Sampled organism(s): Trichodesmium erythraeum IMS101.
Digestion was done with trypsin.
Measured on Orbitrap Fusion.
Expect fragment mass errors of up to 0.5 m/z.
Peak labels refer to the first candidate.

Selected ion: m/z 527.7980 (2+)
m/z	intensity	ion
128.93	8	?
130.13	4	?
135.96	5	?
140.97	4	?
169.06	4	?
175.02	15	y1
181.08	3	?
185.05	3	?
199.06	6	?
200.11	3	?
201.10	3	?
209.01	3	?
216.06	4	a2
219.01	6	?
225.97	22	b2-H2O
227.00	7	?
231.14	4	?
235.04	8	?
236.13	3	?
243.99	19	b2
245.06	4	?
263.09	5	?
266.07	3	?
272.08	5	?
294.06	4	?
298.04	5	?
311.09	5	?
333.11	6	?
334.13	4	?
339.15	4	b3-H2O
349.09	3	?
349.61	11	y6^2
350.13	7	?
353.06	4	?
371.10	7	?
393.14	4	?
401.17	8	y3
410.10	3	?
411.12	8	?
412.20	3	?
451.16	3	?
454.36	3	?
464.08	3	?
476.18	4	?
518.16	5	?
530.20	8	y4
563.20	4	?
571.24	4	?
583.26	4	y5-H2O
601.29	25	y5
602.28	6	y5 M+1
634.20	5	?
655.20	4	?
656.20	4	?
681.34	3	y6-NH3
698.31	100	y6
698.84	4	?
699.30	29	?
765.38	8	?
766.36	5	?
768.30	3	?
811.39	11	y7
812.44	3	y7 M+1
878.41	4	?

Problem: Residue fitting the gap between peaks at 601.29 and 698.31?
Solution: A residue mass of 97.05, that of proline (P), matches the observed gap of 97.02.

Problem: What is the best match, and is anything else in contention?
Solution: ENLPAELIR
ID confidence: confident, 99%

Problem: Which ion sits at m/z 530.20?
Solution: The peak at m/z 530.20 is assigned to y4, which represents the last 4 residues (ELIR), charge 1+.